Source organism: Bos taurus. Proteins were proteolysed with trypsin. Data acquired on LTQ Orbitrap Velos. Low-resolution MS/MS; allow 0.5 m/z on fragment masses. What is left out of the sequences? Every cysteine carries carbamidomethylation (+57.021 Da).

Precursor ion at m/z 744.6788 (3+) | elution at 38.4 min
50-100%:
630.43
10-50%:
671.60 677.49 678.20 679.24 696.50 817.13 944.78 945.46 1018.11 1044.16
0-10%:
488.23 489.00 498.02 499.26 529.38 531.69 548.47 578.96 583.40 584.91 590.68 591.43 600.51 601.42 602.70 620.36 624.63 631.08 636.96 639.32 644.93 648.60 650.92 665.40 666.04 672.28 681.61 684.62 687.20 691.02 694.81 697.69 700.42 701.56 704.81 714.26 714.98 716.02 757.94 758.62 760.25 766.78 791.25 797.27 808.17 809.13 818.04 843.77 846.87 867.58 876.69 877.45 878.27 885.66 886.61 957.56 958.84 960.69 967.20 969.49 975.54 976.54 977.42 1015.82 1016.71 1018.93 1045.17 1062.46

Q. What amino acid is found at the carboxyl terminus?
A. K, that is, lysine.

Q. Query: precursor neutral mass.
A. Taking the proton mass 1.00728 off the m/z and then multiplying by 3 gives 2231.015 Da.

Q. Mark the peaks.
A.
mz,ion
975.54,y9
531.69,y10^2
665.40,y13^2
817.13,y16^2
885.66,y17^2
678.20,b13^2
976.54,y9+i

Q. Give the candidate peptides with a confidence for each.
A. SDPYHTTTGPLSPSKDCGSPK
Match confidence: high, 99%

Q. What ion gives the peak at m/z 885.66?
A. The peak at m/z 885.66 is y17^2: the last 17 residues (HTTTGPLSPSKDCGSPK), charge 2+.

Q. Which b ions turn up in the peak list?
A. b13.